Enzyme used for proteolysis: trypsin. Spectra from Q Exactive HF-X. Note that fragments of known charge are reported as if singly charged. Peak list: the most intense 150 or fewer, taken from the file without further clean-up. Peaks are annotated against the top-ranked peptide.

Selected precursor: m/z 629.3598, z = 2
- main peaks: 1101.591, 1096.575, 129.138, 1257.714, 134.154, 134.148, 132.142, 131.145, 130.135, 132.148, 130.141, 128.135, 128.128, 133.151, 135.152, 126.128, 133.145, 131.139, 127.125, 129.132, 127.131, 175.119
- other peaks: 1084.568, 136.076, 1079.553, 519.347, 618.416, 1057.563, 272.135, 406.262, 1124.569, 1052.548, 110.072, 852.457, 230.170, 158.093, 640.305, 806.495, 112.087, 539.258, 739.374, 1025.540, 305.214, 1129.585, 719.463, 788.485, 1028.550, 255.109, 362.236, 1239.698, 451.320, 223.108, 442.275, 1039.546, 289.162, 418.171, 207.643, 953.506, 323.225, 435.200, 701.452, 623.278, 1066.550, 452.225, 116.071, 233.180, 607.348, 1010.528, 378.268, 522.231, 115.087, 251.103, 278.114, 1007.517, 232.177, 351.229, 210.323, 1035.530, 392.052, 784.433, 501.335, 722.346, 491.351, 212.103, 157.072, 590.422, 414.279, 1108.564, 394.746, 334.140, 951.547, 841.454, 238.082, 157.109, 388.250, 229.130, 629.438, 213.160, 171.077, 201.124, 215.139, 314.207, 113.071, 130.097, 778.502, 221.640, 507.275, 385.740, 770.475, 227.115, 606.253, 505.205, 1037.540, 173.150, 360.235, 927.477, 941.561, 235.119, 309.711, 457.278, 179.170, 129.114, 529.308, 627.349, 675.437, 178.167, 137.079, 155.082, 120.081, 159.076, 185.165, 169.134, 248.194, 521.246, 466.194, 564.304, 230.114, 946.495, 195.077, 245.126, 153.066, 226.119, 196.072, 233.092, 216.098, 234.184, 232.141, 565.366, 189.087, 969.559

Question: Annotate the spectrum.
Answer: 175.119 = y1, 289.162 = y2, 452.225 = y3, 539.258 = y4, 640.305 = y5, 739.374 = y6, 852.457 = y7, 406.262 = b1, 519.347 = b2, 618.416 = b3, 719.463 = b4, 806.495 = b5, 969.559 = b6, 157.109 = y1-H2O, 158.093 = y1-NH3, 272.135 = y2-NH3, 435.200 = y3-NH3, 521.246 = y4-H2O, 522.231 = y4-NH3, 623.278 = y5-NH3, 722.346 = y6-NH3, 501.335 = b2-H2O, 701.452 = b4-H2O, 788.485 = b5-H2O, 951.547 = b6-H2O, 378.268 = a1, 491.351 = a2, 590.422 = a3, 778.502 = a5, 941.561 = a6, 1257.714 = parent, 314.207 = internal IVT, 466.194 = internal TSYN, 112.087 = imm. R-NH3, 129.114 = imm. R, 136.076 = imm. Y, 305.214 = intact tag, 126.128 = reporter ion, 127.125 = reporter ion, 127.131 = reporter ion, 128.128 = reporter ion, 128.135 = reporter ion, 129.132 = reporter ion, 129.138 = reporter ion, 130.135 = reporter ion, 130.141 = reporter ion, 131.139 = reporter ion, 131.145 = reporter ion, 132.142 = reporter ion, 132.148 = reporter ion, 133.145 = reporter ion, 133.151 = reporter ion, 134.148 = reporter ion, 134.154 = reporter ion, 135.152 = reporter ion, 137.079 = imm. Y 13C

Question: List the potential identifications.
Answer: [TMTpro]-TIVTSYNR - confident

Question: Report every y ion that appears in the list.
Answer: y1, y2, y3, y4, y5, y6 and y7.

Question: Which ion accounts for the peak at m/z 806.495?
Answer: m/z 806.495 is due to b5, that is, the first 5 residues (TIVTS), charge 1+.

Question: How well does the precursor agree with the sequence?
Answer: Since the calculated m/z is 629.3597, the error works out to +0.1 ppm.